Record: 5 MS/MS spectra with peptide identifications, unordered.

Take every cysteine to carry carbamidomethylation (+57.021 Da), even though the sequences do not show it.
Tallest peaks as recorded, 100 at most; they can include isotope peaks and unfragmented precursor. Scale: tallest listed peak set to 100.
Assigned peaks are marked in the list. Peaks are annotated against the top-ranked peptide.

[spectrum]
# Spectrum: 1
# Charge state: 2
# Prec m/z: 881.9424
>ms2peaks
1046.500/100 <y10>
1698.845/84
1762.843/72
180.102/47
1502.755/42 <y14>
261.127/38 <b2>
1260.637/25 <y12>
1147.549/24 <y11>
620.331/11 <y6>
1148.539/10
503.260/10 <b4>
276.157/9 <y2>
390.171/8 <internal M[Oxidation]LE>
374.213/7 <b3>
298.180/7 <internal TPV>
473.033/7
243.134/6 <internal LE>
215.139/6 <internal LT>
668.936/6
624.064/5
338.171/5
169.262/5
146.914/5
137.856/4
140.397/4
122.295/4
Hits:
1. IM[Oxidation]LELTPVDDGSSIEK (90%)
Formula: C75H127N17O29S
Theoretical neutral mass: 1761.8706 Da
Taxon: Trichoplusia ni

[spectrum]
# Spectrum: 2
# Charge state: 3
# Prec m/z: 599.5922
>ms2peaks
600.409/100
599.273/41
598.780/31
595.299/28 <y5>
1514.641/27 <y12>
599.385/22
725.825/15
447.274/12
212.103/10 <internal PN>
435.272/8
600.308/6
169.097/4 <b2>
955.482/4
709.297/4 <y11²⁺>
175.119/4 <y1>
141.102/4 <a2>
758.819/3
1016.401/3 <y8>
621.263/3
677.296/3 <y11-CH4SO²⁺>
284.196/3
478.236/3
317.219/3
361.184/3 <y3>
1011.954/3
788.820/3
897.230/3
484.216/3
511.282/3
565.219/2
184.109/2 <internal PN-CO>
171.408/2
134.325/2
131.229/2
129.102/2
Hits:
1. APNPCQLNCM[Oxidation]PHGER (99%)
Formula: C71H113N25O24S3
Theoretical neutral mass: 1795.7552 Da
Taxon: Trichoplusia ni

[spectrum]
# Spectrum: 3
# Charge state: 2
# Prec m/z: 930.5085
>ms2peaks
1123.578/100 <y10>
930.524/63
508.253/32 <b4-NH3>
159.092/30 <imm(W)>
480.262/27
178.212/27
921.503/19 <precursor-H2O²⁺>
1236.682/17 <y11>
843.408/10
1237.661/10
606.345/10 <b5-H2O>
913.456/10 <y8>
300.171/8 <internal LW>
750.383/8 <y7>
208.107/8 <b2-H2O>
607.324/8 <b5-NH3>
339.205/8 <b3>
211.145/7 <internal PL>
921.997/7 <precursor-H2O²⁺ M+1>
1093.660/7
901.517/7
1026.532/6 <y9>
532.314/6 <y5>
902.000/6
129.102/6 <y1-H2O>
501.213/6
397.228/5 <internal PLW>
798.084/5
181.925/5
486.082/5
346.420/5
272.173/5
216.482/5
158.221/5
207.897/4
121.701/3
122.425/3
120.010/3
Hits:
1. QPLWVLPLYSMLNSAK (90%)
Formula: C88H138N20O22S
Theoretical neutral mass: 1859.0015 Da
Taxon: Trichoplusia ni

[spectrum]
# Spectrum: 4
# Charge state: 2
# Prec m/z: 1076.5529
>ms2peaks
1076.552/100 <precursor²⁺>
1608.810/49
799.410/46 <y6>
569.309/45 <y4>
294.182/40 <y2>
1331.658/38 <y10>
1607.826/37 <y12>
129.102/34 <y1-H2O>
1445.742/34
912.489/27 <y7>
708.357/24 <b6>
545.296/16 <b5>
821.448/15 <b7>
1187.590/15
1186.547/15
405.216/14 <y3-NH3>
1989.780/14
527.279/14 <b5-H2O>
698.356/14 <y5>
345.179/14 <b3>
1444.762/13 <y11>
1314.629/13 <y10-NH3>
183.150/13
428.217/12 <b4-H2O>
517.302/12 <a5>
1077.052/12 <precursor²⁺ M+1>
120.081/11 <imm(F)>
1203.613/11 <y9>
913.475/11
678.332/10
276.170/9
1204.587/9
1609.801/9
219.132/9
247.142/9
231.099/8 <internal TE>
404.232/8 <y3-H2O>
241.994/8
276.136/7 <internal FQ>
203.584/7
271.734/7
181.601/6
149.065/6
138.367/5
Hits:
1. KTDTVYLQQYLTEFQFK (99%)
Formula: C101H150N22O30
Theoretical neutral mass: 2151.0888 Da
Taxon: Trichoplusia ni

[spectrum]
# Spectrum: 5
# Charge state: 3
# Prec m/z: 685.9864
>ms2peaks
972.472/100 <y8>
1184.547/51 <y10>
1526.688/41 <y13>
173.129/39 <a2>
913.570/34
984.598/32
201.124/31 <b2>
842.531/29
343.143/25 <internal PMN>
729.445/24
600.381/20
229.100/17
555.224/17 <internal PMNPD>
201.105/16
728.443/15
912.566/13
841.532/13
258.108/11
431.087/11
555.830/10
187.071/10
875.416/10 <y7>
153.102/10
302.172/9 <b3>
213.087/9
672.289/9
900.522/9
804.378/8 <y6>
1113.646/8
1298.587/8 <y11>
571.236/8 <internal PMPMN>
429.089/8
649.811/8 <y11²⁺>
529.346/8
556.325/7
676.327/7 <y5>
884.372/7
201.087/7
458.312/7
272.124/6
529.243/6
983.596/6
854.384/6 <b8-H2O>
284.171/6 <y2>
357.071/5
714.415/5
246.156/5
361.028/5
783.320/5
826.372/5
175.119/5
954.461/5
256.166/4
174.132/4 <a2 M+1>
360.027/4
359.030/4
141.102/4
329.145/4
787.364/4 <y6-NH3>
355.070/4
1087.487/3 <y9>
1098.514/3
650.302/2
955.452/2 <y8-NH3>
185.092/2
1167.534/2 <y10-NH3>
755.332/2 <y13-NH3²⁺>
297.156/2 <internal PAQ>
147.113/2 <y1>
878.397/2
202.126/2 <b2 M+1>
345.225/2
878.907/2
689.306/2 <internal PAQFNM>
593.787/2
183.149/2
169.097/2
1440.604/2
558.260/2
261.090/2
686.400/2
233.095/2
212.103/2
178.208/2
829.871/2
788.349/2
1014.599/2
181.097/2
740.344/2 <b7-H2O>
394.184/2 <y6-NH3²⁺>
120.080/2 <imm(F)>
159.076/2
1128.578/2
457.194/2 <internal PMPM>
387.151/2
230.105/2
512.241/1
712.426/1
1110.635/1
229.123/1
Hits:
1. SLTPMPMNPDPAQFNMHK (99%)
Formula: C89H138N24O26S3
Theoretical neutral mass: 2054.9376 Da

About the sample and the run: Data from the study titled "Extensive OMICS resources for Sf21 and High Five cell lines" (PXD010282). The study covers Spodoptera frugiperda and Trichoplusia ni. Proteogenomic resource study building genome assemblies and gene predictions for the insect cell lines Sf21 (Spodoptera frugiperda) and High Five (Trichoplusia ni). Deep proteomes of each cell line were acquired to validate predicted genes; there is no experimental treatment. Proteins were proteolysed with trypsin. Fragment peaks have been charge-reduced to 1+ wherever their charge could be determined.